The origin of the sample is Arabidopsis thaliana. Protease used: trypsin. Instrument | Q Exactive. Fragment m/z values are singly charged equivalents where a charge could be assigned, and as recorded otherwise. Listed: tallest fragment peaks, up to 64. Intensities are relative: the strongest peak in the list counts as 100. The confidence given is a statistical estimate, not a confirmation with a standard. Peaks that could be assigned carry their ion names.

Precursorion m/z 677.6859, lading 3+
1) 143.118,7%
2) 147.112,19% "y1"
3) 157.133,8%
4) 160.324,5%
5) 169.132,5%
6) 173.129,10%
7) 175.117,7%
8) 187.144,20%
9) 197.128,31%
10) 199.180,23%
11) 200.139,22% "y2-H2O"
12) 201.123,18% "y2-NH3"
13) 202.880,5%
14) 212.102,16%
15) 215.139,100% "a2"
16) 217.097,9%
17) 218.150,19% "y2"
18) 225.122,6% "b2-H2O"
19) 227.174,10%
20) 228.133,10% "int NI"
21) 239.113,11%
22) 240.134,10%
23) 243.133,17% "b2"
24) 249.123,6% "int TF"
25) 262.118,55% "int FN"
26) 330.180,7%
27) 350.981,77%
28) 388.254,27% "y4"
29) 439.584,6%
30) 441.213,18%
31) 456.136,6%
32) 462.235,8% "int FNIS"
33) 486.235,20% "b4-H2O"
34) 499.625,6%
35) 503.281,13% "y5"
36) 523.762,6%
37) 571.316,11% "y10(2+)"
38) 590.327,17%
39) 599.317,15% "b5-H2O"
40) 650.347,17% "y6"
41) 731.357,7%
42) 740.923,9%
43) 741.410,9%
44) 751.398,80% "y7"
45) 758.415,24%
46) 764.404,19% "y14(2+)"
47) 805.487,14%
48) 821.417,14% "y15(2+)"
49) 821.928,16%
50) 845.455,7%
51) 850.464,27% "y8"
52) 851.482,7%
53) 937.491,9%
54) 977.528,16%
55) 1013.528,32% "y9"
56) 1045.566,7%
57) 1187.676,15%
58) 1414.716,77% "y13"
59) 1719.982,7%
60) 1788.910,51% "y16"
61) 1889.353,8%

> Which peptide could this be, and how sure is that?
EIFNISGEKYVTFDGLAK
Chance of being right: 99%

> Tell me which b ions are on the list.
b2.

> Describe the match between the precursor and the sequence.
Using the theoretical m/z of 677.6860, one obtains an error of -0.1 ppm.

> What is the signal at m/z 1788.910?
m/z: 1788.910 | Ion: y16 | Description: the last 16 residues (FNISGEKYVTFDGLAK), charge 1+

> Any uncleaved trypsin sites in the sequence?
missed=1; after K9.